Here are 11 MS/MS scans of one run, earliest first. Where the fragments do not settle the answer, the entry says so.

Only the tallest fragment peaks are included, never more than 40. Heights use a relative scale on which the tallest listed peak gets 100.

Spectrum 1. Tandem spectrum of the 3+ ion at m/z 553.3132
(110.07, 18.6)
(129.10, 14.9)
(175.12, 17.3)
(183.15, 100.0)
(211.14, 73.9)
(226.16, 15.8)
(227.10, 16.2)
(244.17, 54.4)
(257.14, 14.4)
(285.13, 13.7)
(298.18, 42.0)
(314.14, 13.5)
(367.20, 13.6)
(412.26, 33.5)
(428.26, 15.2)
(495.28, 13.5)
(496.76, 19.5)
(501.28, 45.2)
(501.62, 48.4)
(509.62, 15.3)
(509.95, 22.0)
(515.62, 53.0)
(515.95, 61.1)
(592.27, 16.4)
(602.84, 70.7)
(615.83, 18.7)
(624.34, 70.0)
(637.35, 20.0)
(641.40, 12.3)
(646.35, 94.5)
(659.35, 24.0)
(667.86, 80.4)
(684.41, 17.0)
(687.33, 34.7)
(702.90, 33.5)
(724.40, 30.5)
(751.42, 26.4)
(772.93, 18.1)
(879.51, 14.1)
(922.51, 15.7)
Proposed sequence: IPLSPEVTHTK[Carbamyl]PAPK (80%); something unlisted (20%)
Peaks accounted for:
m/z 244.17: y2
m/z 412.26: y4
m/z 684.41: y6
m/z 922.51: y8
m/z 624.34: y11^2
m/z 667.86: y12^2
m/z 724.40: y13^2
m/z 772.93: y14^2
m/z 515.62: y14^3
m/z 211.14: b2
m/z 129.10: y1-H2O
m/z 226.16: y2-H2O
m/z 298.18: y3-NH3
m/z 615.83: y11-NH3^2
m/z 659.35: y12-NH3^2
m/z 183.15: a2
m/z 227.10: internal PE
m/z 314.14: internal SPE
m/z 110.07: imm. H
m/z 515.95: y14^3 isotope

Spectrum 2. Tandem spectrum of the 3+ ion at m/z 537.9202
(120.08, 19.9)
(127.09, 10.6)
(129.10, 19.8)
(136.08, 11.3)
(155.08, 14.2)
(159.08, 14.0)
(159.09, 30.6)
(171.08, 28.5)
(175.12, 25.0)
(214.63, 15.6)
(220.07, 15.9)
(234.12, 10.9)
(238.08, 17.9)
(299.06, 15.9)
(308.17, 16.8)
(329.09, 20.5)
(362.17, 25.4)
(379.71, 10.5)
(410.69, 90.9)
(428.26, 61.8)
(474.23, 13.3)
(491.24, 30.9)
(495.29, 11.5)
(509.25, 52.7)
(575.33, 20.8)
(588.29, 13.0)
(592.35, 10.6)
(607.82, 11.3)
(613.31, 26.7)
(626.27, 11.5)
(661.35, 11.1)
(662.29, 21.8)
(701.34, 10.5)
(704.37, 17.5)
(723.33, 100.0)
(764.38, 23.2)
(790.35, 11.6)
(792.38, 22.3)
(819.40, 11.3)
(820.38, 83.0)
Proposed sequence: [Carbamidomethyl]-LHGGSPWPPC[Carbamidomethyl]QYR (40%); LH[Carbamidomethyl]GGSPWPPC[Carbamidomethyl]QYR (30%); something unlisted (30%)
Peaks accounted for for the leading candidate:
m/z 175.12: y1
m/z 626.27: y4
m/z 723.33: y5
m/z 362.17: y5^2
m/z 820.38: y6
m/z 410.69: y6^2
m/z 308.17: b2
m/z 509.25: b5
m/z 792.38: b7
m/z 491.24: b5-H2O
m/z 588.29: b6-H2O
m/z 764.38: a7
m/z 136.08: imm. Y
m/z 159.09: imm. W

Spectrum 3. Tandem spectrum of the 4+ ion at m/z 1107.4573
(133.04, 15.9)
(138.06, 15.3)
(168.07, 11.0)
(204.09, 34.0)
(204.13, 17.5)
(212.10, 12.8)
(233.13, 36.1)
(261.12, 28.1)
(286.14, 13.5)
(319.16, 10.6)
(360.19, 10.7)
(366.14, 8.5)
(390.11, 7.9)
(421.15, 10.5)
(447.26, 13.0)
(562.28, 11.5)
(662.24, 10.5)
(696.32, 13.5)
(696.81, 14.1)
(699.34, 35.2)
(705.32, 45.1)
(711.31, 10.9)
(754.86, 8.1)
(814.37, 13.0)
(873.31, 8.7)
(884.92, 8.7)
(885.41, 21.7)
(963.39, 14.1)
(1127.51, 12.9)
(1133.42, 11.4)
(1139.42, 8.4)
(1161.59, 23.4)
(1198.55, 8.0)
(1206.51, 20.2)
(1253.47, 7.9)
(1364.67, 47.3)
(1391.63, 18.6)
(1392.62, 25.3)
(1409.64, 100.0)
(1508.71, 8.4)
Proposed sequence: IGDTC[Carbamidomethyl]DNNQDIDEDGHQNNLDN[Deamidated]C[Carbamidomethyl]PYVPNANQADHDKDGK (25%); IGDTC[Carbamidomethyl]DNNQDIDEDGHQN[Deamidated]NLDNC[Carbamidomethyl]PYVPNANQADHDKDGK (25%); IGDTC[Carbamidomethyl]DNNQDIDEDGHQNN[Deamidated]LDNC[Carbamidomethyl]PYVPNANQADHDKDGK (25%); IGDTC[Carbamidomethyl]DNNQDIDEDGHQ[Deamidated]NNLDNC[Carbamidomethyl]PYVPNANQADHDKDGK (10%); something unlisted (15%)
Peaks accounted for for the leading candidate:
m/z 204.13: y2
m/z 319.16: y3
m/z 447.26: y4
m/z 562.28: y5
m/z 699.34: y6
m/z 814.37: y7
m/z 885.41: y8
m/z 1127.51: y10
m/z 1198.55: y11
m/z 1409.64: y13
m/z 705.32: y13^2
m/z 1508.71: y14
m/z 754.86: y14^2
m/z 884.92: y16^2
m/z 286.14: b3
m/z 662.24: b6
m/z 1133.42: b10
m/z 1391.63: y13-H2O
m/z 1392.62: y13-NH3
m/z 696.32: y13-H2O^2
m/z 696.81: y13-NH3^2
m/z 873.31: b8-NH3
m/z 212.10: internal PN
m/z 233.13: internal PY-CO
m/z 261.12: internal PY
m/z 360.19: internal PYV
m/z 390.11: internal C[Carbamidomethyl]DN
m/z 421.15: internal C[Carbamidomethyl]PY
m/z 133.04: imm. C(cam)

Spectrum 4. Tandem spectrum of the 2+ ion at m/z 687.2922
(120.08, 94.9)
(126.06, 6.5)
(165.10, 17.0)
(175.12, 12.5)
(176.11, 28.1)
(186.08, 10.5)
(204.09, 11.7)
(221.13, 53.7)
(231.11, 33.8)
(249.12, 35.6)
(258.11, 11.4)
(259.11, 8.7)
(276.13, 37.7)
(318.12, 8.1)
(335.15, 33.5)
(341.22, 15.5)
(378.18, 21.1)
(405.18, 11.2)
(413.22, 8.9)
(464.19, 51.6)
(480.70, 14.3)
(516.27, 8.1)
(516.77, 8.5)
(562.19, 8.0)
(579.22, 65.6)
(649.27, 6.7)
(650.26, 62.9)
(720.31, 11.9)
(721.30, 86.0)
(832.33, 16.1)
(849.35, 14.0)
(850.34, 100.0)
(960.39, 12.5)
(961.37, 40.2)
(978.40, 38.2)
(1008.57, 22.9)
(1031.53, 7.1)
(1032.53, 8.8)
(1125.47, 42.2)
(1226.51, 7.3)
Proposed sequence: FTFQEAAN[Deamidated]EC[Carbamidomethyl]R (99%)
Intensity explained: 82%
Backbone bonds with an ion: 10 of 10
Peaks accounted for:
m/z 175.12: y1
m/z 335.15: y2
m/z 464.19: y3
m/z 579.22: y4
m/z 650.26: y5
m/z 721.30: y6
m/z 850.34: y7
m/z 978.40: y8
m/z 1125.47: y9
m/z 1226.51: y10
m/z 249.12: b2
m/z 318.12: y2-NH3
m/z 562.19: y4-NH3
m/z 832.33: y7-H2O
m/z 960.39: y8-H2O
m/z 961.37: y8-NH3
m/z 480.70: y8-H2O^2
m/z 231.11: b2-H2O
m/z 378.18: b3-H2O
m/z 221.13: a2
m/z 258.11: internal QE
m/z 276.13: internal FQ
m/z 405.18: internal FQE
m/z 120.08: imm. F

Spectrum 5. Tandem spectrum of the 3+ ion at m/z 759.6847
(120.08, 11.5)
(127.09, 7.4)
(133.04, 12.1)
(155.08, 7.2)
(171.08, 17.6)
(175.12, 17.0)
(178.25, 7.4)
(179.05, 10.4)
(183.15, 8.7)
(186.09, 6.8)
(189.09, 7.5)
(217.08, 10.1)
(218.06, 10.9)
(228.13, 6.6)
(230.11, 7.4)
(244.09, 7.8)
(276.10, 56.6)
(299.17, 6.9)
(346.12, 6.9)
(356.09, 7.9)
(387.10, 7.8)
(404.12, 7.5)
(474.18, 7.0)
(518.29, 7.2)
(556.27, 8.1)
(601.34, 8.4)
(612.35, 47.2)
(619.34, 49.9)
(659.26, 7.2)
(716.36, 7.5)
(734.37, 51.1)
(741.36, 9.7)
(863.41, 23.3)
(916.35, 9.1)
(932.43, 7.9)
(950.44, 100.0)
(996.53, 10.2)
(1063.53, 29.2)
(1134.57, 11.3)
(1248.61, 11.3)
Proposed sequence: GC[Carbamidomethyl]QQGQGAEINAISEN[Deamidated]TETLR (99%)
Intensity explained: 62%
Backbone bonds with an ion: 14 of 20
Peaks accounted for:
m/z 175.12: y1
m/z 518.29: y4
m/z 619.34: y5
m/z 734.37: y6
m/z 863.41: y7
m/z 950.44: y8
m/z 1063.53: y9
m/z 1134.57: y10
m/z 1248.61: y11
m/z 218.06: b2
m/z 346.12: b3
m/z 474.18: b4
m/z 659.26: b6
m/z 916.35: b9
m/z 716.36: y6-H2O
m/z 932.43: y8-H2O
m/z 186.09: internal QG
m/z 189.09: internal SE-CO
m/z 217.08: internal SE
m/z 228.13: internal IN
m/z 299.17: internal INA
m/z 133.04: imm. C(cam)

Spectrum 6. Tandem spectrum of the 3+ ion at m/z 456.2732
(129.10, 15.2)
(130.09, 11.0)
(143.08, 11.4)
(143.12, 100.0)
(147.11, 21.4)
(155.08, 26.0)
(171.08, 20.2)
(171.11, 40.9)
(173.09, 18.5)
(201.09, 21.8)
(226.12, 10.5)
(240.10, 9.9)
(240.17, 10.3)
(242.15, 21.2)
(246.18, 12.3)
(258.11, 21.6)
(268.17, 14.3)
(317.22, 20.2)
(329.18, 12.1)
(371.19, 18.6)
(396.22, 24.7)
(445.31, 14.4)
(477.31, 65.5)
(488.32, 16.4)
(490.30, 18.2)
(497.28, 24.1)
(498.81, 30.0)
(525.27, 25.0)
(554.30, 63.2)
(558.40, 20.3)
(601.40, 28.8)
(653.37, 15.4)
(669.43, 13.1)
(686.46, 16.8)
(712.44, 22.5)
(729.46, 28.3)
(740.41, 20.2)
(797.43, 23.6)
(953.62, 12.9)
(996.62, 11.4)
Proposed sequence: AVAEPGIQLK[Carbamyl]AVK (90%)
Intensity explained: 59%
Backbone bonds with an ion: 10 of 12
Peaks accounted for:
m/z 147.11: y1
m/z 246.18: y2
m/z 317.22: y3
m/z 488.32: y4
m/z 601.40: y5
m/z 729.46: y6
m/z 996.62: y9
m/z 498.81: y9^2
m/z 171.11: b2
m/z 242.15: b3
m/z 371.19: b4
m/z 525.27: b6
m/z 129.10: y1-H2O
m/z 130.09: y1-NH3
m/z 712.44: y6-NH3
m/z 490.30: y9-NH3^2
m/z 143.12: a2
m/z 155.08: internal PG
m/z 173.09: internal AE-CO
m/z 201.09: internal AE
m/z 268.17: internal PGI
m/z 396.22: internal PGIQ

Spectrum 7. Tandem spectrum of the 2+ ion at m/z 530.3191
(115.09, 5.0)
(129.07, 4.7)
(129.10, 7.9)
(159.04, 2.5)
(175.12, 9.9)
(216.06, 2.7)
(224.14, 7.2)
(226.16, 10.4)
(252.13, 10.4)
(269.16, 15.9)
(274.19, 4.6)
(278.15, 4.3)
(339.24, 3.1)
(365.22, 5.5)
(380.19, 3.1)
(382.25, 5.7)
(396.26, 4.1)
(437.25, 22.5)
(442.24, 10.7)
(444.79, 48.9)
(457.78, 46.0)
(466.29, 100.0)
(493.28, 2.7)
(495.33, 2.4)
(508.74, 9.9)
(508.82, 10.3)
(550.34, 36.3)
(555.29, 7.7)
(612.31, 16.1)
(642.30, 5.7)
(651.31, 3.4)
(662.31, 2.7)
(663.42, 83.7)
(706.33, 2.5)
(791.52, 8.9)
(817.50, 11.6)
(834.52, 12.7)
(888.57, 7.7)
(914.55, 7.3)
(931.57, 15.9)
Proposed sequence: GAPK[Carbamyl]LLYVR (90%)
Intensity explained: 66%
Backbone bonds with an ion: 7 of 8
Peaks accounted for:
m/z 175.12: y1
m/z 274.19: y2
m/z 437.25: y3
m/z 550.34: y4
m/z 663.42: y5
m/z 834.52: y6
m/z 931.57: y7
m/z 466.29: y7^2
m/z 129.07: b2
m/z 817.50: y6-NH3
m/z 914.55: y7-NH3
m/z 457.78: y7-NH3^2
m/z 380.19: b4-NH3
m/z 493.28: b5-NH3
m/z 269.16: internal PK[Carbamyl]
m/z 382.25: internal PK[Carbamyl]L
m/z 495.33: internal PK[Carbamyl]LL

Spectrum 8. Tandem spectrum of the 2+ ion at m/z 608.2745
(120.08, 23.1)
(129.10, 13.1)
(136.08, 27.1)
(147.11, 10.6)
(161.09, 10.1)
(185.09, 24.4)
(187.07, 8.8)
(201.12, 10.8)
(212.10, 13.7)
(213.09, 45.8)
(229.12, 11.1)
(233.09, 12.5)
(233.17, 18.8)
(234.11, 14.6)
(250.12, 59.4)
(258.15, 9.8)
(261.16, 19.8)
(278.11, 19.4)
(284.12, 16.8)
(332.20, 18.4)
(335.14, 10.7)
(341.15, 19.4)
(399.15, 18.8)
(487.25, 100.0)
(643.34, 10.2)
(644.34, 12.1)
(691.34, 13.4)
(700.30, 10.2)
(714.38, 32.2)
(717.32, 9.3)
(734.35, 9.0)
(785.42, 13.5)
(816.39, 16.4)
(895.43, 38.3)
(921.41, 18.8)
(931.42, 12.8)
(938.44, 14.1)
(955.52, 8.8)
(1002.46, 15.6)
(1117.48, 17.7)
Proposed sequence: NYGFWDK[Carbamyl]DK (65%); something unlisted (35%)
Peaks accounted for:
m/z 147.11: y1
m/z 734.35: y5
m/z 938.44: y7
m/z 278.11: b2
m/z 335.14: b3
m/z 129.10: y1-H2O
m/z 717.32: y5-NH3
m/z 921.41: y7-NH3
m/z 250.12: a2
m/z 120.08: imm. F
m/z 136.08: imm. Y

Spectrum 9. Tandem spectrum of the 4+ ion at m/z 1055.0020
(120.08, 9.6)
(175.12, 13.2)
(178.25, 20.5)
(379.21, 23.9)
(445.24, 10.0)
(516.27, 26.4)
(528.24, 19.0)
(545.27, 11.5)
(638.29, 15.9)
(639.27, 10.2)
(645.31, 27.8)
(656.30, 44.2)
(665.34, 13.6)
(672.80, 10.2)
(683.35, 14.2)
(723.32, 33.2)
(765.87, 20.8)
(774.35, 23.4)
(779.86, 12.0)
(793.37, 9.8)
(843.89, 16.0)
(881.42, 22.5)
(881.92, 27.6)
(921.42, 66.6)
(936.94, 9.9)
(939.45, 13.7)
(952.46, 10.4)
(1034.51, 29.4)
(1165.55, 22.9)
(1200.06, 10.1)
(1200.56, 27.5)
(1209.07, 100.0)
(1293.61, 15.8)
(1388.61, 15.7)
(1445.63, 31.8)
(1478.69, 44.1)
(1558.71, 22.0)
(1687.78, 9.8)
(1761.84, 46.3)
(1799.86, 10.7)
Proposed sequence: TPFVTHPGYDTGN[Deamidated]GIQLPGTSGQQPSVGQQMIFEEHGFR with an M+1 precursor (90%)
Intensity explained: 81%
Backbone bonds with an ion: 18 of 38
Peaks accounted for:
m/z 175.12: y1
m/z 379.21: y3
m/z 516.27: y4
m/z 645.31: y5
m/z 774.35: y6
m/z 921.42: y7
m/z 1034.51: y8
m/z 1165.55: y9
m/z 1293.61: y10
m/z 1478.69: y12
m/z 1761.84: y15
m/z 881.42: y15^2
m/z 1209.07: y22^2
m/z 445.24: b4
m/z 683.35: b6
m/z 1388.61: b13
m/z 1445.63: b14
m/z 723.32: b14^2
m/z 1558.71: b15
m/z 779.86: b15^2
m/z 843.89: b16^2
m/z 1799.86: b17
m/z 936.94: y16-NH3^2
m/z 1200.06: y22-H2O^2
m/z 1200.56: y22-NH3^2
m/z 665.34: b6-H2O
m/z 528.24: internal PGTSGQ
m/z 120.08: imm. F
m/z 881.92: y15^2 isotope

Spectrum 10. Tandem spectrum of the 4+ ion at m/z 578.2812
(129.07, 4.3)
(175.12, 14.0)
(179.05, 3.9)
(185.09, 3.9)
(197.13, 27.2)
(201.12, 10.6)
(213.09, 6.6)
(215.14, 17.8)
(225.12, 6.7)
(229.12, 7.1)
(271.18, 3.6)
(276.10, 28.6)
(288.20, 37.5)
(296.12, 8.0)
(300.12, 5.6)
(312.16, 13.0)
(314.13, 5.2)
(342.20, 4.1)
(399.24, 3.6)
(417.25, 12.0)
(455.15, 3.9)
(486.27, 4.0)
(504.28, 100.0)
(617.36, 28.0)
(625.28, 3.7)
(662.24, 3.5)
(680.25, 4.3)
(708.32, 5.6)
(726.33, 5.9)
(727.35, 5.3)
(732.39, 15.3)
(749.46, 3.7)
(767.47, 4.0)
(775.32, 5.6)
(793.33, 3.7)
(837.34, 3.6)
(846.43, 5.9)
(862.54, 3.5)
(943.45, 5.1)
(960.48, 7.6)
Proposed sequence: none found

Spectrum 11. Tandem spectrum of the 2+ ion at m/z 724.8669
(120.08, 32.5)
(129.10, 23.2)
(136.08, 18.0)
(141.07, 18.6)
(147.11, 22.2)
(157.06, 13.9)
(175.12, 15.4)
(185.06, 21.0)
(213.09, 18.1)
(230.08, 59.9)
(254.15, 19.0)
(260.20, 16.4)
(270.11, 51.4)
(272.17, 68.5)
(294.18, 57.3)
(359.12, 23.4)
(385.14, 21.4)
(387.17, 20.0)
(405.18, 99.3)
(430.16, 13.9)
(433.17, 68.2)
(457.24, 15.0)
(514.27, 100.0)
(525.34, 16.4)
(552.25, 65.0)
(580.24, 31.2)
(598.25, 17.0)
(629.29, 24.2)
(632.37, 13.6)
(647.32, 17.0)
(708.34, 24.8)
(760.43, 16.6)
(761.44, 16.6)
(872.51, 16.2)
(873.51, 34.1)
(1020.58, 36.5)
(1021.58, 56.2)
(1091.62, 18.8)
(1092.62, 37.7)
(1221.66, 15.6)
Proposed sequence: NN[Deamidated]EAFLQELELK (60%); N[Deamidated]NEAFLQELELK (25%); something unlisted (15%)
Peaks accounted for for the leading candidate:
m/z 147.11: y1
m/z 260.20: y2
m/z 872.51: y7
m/z 230.08: b2
m/z 359.12: b3
m/z 430.16: b4
m/z 129.10: y1-H2O
m/z 120.08: imm. F

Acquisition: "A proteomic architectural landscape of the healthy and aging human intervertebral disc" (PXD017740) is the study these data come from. The sample was prepared from Homo sapiens. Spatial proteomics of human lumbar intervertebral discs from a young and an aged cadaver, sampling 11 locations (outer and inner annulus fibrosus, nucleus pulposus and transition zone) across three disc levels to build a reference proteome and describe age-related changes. Pulverised disc tissue extracted with 4M GuHCl, ethanol precipitated, reduced/alkylated, trypsin/LysC digested, high-pH reversed-phase fractionated into 4 fractions; nanoLC C18 50 cm, Orbitrap Fusion Lumos, positive DDA, HCD, label-free MaxQuant LFQ. The protease here was trypsin. Instrument: Orbitrap Fusion Lumos; fragmentation: HCD.